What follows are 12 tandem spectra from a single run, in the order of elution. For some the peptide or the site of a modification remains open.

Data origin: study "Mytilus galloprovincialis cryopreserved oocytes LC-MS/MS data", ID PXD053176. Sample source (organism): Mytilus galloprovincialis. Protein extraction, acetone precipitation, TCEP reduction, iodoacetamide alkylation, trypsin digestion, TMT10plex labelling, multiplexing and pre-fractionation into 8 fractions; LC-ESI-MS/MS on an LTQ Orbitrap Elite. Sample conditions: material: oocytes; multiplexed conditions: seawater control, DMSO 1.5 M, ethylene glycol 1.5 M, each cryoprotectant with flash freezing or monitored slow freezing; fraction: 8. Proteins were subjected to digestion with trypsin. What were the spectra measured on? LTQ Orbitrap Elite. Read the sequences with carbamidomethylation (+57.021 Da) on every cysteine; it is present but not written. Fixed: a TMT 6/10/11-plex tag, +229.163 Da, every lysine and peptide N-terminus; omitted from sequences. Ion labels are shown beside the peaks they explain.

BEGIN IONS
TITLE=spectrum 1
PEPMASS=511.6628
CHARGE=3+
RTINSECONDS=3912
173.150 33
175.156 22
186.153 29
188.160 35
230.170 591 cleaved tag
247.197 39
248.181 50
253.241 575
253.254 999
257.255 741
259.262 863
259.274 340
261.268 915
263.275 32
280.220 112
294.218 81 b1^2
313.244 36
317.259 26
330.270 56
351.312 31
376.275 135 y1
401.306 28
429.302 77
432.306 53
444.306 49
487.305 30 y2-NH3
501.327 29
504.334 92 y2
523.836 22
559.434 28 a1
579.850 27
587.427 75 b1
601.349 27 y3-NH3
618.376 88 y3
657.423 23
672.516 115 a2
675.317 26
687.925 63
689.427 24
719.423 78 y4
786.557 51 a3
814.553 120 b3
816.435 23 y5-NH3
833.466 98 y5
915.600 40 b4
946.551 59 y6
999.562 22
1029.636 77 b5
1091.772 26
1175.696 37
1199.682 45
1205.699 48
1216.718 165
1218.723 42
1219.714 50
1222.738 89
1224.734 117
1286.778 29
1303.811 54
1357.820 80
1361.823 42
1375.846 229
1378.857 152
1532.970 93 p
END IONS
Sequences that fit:
1. KINTNQK	90%
Calculated monoisotopic mass: 1531.9655 Da

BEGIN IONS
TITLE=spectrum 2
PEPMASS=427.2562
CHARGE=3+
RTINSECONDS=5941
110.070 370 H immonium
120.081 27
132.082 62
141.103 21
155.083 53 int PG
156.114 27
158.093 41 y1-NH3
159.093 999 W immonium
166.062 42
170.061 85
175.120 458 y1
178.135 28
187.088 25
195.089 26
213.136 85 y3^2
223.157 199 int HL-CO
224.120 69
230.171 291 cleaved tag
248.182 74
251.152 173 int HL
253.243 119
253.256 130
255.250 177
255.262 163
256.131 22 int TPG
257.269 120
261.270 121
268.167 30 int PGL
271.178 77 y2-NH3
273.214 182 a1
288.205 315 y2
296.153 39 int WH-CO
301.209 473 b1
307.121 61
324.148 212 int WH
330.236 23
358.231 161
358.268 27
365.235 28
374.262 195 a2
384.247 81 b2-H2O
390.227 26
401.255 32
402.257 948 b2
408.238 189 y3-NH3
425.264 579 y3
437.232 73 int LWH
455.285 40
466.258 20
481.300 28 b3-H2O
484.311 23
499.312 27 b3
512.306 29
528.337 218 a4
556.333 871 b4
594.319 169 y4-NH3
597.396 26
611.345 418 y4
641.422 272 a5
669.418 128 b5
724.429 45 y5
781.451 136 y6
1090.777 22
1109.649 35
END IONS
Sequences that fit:
1. ATPGLWHLR	99%
Calculated monoisotopic mass: 1278.7400 Da

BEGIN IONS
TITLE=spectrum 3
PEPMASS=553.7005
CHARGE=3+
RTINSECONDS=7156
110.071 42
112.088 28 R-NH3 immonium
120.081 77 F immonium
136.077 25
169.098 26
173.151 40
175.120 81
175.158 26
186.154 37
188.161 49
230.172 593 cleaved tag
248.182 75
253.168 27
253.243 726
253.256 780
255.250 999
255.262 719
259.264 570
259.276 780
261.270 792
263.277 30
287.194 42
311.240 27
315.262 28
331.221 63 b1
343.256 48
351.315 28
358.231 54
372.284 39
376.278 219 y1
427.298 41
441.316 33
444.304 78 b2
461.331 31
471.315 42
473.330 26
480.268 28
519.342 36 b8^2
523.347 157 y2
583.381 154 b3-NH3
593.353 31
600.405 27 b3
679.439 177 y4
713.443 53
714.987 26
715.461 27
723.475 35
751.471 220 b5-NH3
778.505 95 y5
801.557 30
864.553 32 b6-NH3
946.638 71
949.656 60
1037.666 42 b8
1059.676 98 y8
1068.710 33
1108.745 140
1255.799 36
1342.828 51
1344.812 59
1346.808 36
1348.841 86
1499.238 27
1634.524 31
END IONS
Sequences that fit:
1. TIRPAIVGVFK	99%
Calculated monoisotopic mass: 1658.0649 Da

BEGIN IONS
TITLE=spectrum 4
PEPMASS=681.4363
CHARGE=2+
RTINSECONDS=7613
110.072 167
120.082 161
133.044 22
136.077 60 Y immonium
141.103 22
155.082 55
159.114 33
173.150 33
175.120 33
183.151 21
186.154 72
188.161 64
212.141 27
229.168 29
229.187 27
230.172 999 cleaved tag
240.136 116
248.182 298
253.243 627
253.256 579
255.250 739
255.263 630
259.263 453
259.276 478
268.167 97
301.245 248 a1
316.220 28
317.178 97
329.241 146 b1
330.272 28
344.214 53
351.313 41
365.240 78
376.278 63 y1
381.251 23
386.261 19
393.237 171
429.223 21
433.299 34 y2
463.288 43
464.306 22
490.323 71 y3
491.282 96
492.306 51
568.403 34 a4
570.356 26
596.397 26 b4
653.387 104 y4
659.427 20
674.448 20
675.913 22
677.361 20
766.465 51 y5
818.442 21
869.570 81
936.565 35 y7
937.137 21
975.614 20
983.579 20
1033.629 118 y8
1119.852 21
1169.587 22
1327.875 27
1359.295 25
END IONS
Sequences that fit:
1. VPGLLYGGK	90%
Calculated monoisotopic mass: 1360.8484 Da

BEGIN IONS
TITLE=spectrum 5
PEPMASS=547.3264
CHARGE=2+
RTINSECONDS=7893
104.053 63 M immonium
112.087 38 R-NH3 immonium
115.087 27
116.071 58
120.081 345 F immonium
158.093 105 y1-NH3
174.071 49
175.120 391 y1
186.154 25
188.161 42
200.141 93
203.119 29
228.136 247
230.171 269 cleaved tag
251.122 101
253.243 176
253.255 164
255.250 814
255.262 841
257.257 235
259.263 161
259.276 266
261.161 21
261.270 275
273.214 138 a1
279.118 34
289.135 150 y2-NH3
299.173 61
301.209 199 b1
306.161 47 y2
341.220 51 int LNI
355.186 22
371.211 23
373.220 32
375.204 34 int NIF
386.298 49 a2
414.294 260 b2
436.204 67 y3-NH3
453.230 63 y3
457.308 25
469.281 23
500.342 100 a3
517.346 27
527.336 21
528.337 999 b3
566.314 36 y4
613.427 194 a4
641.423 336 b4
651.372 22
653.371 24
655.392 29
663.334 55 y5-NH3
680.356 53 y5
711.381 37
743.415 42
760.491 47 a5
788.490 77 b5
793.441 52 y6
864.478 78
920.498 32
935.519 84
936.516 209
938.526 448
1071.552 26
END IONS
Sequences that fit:
1. ALNIFMR	99%
Calculated monoisotopic mass: 1092.6317 Da

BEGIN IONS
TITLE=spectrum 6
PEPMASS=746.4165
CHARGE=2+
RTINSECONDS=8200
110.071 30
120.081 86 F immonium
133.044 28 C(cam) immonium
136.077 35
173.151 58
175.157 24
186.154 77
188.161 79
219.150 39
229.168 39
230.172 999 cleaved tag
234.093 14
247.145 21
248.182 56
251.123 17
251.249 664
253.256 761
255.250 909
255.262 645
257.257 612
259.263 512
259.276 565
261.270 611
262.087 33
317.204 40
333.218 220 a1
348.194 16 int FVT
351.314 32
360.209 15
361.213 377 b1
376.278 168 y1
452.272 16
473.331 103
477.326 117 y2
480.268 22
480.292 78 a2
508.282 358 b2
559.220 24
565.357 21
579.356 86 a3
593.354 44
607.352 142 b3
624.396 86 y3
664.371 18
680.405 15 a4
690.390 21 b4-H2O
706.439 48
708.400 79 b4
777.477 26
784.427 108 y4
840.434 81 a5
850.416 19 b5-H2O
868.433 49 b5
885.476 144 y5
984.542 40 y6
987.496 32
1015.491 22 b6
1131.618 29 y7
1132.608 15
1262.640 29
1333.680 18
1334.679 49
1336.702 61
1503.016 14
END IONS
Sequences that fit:
1. MFVTCFTK	99%
Calculated monoisotopic mass: 1490.8031 Da

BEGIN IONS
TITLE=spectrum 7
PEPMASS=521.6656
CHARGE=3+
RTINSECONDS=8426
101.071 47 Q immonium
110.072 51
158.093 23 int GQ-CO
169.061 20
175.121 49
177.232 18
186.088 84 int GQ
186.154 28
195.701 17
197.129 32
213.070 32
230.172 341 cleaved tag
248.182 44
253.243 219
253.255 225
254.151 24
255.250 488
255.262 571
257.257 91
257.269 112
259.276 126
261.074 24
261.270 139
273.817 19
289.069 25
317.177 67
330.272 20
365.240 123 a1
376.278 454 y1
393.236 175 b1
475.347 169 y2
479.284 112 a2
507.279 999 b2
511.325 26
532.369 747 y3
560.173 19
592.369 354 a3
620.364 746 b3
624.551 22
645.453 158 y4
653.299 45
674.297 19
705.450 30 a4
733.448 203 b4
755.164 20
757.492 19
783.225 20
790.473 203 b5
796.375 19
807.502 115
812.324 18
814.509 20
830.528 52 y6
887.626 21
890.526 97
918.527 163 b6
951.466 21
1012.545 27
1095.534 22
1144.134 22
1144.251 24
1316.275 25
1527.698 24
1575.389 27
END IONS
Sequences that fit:
1. YNLIGQLGVK	99%
Calculated monoisotopic mass: 1561.9598 Da

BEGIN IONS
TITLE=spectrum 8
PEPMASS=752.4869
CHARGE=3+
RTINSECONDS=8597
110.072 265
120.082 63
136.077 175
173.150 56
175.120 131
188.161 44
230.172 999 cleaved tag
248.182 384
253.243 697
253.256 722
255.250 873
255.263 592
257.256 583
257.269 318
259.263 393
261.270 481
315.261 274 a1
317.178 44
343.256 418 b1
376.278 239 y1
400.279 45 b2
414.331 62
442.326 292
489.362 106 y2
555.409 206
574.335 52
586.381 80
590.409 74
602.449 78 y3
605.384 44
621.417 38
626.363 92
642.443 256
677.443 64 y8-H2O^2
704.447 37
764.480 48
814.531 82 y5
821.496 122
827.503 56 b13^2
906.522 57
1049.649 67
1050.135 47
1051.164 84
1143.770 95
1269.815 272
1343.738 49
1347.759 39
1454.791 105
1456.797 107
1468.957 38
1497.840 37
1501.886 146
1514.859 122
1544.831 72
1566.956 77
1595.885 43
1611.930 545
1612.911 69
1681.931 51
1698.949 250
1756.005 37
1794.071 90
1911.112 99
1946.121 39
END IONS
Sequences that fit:
1. IGIIGGSGLSKPDILK	90%
Calculated monoisotopic mass: 2254.4233 Da
Probably mixed in: IVISPPNMKQITNAIR (3+), giving 175.120 -> y1, 442.326 -> b2, 555.409 -> b3, 574.335 -> y5, 642.443 -> b4, 1566.956 -> b10, 1611.930 -> y12, 1911.112 -> y15

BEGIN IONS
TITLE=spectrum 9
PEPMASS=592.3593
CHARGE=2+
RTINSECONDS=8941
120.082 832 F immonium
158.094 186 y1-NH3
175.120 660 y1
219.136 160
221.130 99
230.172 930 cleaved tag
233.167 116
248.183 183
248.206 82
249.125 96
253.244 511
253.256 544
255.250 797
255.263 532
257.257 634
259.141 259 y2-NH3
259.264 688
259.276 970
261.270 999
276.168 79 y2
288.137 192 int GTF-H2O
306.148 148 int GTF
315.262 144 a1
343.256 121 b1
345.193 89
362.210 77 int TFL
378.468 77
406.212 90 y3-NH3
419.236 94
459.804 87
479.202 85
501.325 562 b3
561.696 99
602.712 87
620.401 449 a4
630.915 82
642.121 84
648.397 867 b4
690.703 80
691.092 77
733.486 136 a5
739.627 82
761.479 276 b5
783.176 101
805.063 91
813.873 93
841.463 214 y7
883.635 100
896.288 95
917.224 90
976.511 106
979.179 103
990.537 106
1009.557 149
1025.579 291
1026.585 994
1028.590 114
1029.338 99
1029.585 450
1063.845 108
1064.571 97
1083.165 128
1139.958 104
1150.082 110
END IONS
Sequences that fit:
1. LGTFLFTR	98%
Calculated monoisotopic mass: 1182.6964 Da

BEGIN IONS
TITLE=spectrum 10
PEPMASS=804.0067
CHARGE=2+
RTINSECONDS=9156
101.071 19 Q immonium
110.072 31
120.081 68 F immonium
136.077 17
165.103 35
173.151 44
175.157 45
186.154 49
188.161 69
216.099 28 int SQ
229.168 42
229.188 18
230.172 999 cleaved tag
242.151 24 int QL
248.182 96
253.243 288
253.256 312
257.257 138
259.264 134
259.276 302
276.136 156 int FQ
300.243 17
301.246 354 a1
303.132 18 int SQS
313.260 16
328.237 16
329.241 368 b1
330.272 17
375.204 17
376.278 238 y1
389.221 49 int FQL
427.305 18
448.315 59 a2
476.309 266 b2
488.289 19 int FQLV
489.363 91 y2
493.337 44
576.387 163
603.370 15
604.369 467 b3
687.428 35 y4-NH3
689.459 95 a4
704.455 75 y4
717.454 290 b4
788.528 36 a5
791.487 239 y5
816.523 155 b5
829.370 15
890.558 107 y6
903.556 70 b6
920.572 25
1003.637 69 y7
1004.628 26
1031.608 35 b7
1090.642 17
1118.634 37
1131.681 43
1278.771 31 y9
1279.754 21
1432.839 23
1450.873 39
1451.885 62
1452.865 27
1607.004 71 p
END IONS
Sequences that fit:
1. VFQLVSQSLK	99%
Calculated monoisotopic mass: 1605.9860 Da

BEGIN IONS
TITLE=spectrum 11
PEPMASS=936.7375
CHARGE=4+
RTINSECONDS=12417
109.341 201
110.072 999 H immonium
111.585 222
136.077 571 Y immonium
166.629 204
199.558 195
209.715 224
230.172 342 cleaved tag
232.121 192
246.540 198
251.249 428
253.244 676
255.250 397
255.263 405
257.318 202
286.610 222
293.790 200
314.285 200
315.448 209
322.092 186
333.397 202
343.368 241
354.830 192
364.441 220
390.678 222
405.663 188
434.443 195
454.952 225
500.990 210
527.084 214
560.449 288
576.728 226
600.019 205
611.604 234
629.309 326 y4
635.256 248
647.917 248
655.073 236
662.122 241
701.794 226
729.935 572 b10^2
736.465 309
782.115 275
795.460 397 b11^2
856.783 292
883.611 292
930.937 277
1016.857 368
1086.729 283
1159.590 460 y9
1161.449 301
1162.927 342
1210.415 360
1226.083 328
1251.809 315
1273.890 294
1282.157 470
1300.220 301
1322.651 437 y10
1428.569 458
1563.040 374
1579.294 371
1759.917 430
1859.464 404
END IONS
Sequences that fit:
1. DLDKTGASLVMVVSCYSHYAVNFVYQYR	60%
2. another sequence or form	40%

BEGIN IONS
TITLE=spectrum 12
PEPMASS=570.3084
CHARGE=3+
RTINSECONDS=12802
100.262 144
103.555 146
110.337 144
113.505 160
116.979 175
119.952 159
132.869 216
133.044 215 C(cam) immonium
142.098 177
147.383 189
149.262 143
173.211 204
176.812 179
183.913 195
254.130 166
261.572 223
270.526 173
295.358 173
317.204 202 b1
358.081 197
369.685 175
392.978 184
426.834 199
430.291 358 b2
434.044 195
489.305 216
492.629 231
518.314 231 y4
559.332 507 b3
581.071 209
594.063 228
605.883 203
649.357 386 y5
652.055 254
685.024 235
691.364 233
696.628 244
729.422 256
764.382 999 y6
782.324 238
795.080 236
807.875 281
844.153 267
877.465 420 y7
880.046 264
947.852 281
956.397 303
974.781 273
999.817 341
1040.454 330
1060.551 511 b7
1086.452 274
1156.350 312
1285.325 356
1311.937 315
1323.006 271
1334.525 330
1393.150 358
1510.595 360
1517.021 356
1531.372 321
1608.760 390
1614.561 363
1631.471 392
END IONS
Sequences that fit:
1. SIECLLDMVMLR	99%
Calculated monoisotopic mass: 1707.8925 Da